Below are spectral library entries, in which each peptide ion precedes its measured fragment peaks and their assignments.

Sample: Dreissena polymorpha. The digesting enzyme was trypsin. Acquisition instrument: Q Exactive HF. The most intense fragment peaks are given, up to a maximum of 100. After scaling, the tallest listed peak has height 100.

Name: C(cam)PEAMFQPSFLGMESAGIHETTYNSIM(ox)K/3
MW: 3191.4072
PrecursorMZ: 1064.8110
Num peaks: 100
227.102 13 internal PE
230.095 9 a2
230.149 11 y2-CH4SO
240.080 6 b2-H2O
241.064 17
258.091 29 b2
276.135 20 internal FQ
278.153 12
294.148 30 y2
298.140 31 internal PEA
314.151 13 internal PSF-H2O
332.162 20 internal PSF
342.111 5
369.122 8 b3-H2O
370.106 15
387.134 100 b3
407.173 7 internal MFQ
415.198 7
417.250 10
429.181 9 internal PEAM
430.176 14 a4
440.159 10 b4-H2O
441.144 26
443.195 8
445.241 9
458.171 73 b4
494.266 8 y4
496.188 6
502.265 6 internal PSFLG
513.212 22
544.308 6 y5-CH4SO
556.278 6
557.306 6
561.215 10 a5
572.188 7
589.208 35 b5
605.204 8
608.309 8 y5
613.295 11
620.283 6 y10 2+
633.304 7 internal PSFLGM
691.265 6
704.310 7 internal PEAMFQ
708.279 9
736.279 20 b6
753.305 10
762.349 12
771.360 7 y6
816.325 7
846.330 5 b7-H2O
849.380 6
856.413 6
864.339 23 b7
872.412 7 y7
880.329 10
909.469 11 y8-CH4SO
957.476 8
959.444 5
967.465 5
973.464 12 y8
977.451 6
1038.514 9 y9-CH4SO
1086.509 12
1090.522 7
1102.513 12 y9
1124.540 7
1133.050 25 y21-CH4SO 2+
1156.041 6 y21-H2O 2+
1157.054 13
1165.053 25 y21 2+
1175.571 19 y10-CH4SO
1188.569 8
1220.555 8 y22-NH3 2+
1221.073 9
1223.572 14
1227.589 9
1239.571 22 y10
1262.608 10
1345.657 10
1356.628 7
1357.627 7
1393.666 8
1409.674 11 y12
1416.703 7
1432.711 19
1464.720 5
1480.695 6 y13
1503.747 12 y14-CH4SO
1504.719 8
1545.771 6
1551.745 8
1567.728 10 y14
1632.783 8 y15-CH4SO
1696.784 6 y15
1722.760 6
1820.869 10
1868.865 8
1869.843 7
1884.860 11 y17
1885.829 10
Probability: 0.99

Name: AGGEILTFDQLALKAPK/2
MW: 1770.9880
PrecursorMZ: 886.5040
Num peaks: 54
127.087 9
129.066 7 b2
129.102 45 y1-H2O
130.086 7 y1-NH3
136.076 32
147.112 24 y1
159.092 6
175.119 21
186.087 18 b3
187.071 34 internal GE
197.128 6 internal LT-H2O
199.181 6
201.123 7
215.139 9 internal LT
226.155 7 y2-H2O
244.094 38 internal DQ
244.166 64 y2
287.135 19 a4
297.120 6 b4-H2O
298.178 6 y3-NH3
300.156 10 internal GEI
304.935 8
315.130 100 b4
315.202 27 y3
357.176 29 internal DQL
382.211 6
383.191 28
398.166 6
400.219 47 a5
410.202 9 b5-H2O
428.213 53 b5
443.296 27 y4
513.304 10 a6
541.303 15 b6
556.380 9 y5
575.283 6
605.291 9
624.342 8 b7-H2O
627.418 10 y6
658.317 9
673.402 7
676.334 10
771.406 9 b8-H2O
789.417 9 b8
868.562 19 y8
983.583 29 y9
988.548 42
1101.631 20
1102.632 20
1130.665 39 y10
1131.651 22
1231.704 87 y11
1344.794 55 y12
1529.835 8
Probability: 0.99

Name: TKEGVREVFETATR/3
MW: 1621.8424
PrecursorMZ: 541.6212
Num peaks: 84
112.087 3 imm R-NH3
115.051 2
115.087 3
116.071 2
120.081 20 imm F
127.087 5
129.102 100
130.086 8
133.043 2
136.076 24
141.066 2
147.113 10
153.066 2
158.092 7 y1-NH3
159.077 2
169.061 3
173.092 2
173.129 2
175.119 27 y1
183.113 3
185.128 3
186.088 19
186.124 2
193.097 19
195.112 3
200.139 2
201.123 3
204.134 2
212.138 3 b2-H2O
213.087 2
213.124 2 b2-NH3
221.093 5
226.082 2
226.119 6
226.154 10
228.134 2
230.149 7 b2
240.135 5
244.165 68
250.153 2
259.139 2 y2-NH3
261.156 2
271.176 8
286.144 2
299.172 6
304.935 2
304.968 3
341.184 2 b3-H2O
347.204 2 y3
392.197 2
402.241 3
442.237 2
448.254 12 y4
482.274 3
499.317 12
500.297 2
502.596 2
511.264 2
512.294 6
554.255 2
577.295 6 y5
583.339 2
609.816 8
625.361 2
631.318 2
632.835 34 y11 2+
666.332 2
688.351 16 y12-H2O 2+
697.356 67 y12 2+
702.340 2
722.429 6
724.362 8 y6
747.413 5
761.399 6 y13 2+
761.910 2
817.421 5
818.439 3
823.425 6 y7
844.441 2
946.462 3
947.482 2
952.474 6 y8
963.532 2
1090.543 2
Probability: 0.99

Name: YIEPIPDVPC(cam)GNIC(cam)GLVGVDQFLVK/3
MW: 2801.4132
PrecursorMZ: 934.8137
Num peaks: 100
209.091 4 internal EP-H2O
211.144 14 internal PI
213.087 19 internal PD
218.059 10 internal C(cam)G
227.102 4 internal EP
230.095 4 internal PC(cam)-CO
243.134 5 internal IE
244.093 10 internal DQ
246.181 13 y2
249.160 54 a2
258.090 10 internal PC(cam)
261.160 4 internal FL
277.154 38 b2
284.160 7
293.113 4
294.181 6
312.155 24 internal PDV
315.111 5 internal PC(cam)G
331.142 18 internal IC(cam)G
332.100 4 internal C(cam)GN
340.187 8 internal IEP
359.265 11 y3
374.208 6
384.134 4
391.159 12 internal DQF
400.182 4 internal GVDQ
401.158 3
406.196 23 b3
423.225 8 internal PIPD
429.155 31 internal PC(cam)GN
447.222 4
474.261 6
475.210 6
503.249 22 b4
506.335 12 y4
514.244 12
522.293 10 internal PIPDV
525.212 6
534.255 4
542.239 25 internal PC(cam)GNI
547.249 7
559.268 4
588.336 13 a5
589.329 4
603.313 5
615.303 5
616.331 22 b5
617.350 11
633.324 5
634.395 18 y5
635.388 5
643.310 4
651.329 4
660.332 8
685.258 5
685.354 6
702.269 4 internal PC(cam)GNIC(cam)
717.343 15
723.275 4
740.304 13
741.278 5
742.256 7
749.420 22 y6
759.280 4
759.398 8
814.397 7
825.394 5
844.376 11
848.490 12 y7
853.382 15
855.349 5
872.360 8
899.481 4 a8
905.509 100 y8
909.467 4 b8-H2O
927.482 32 b8
930.469 4
938.481 17 y17 2+
943.449 4
950.445 4
971.442 11
976.459 4
1004.577 46 y9
1063.513 6
1070.452 4
1089.543 4
1117.662 6 y10
1127.534 4
1155.530 4
1174.686 28 y11
1183.530 6
1184.554 4 b10
1242.569 5
1282.594 4
1317.685 4 y12-NH3
1334.711 32 y12
1355.629 10 b12
1447.784 4 y13
1618.854 5 y15
1875.941 4 y17
Probability: 0.99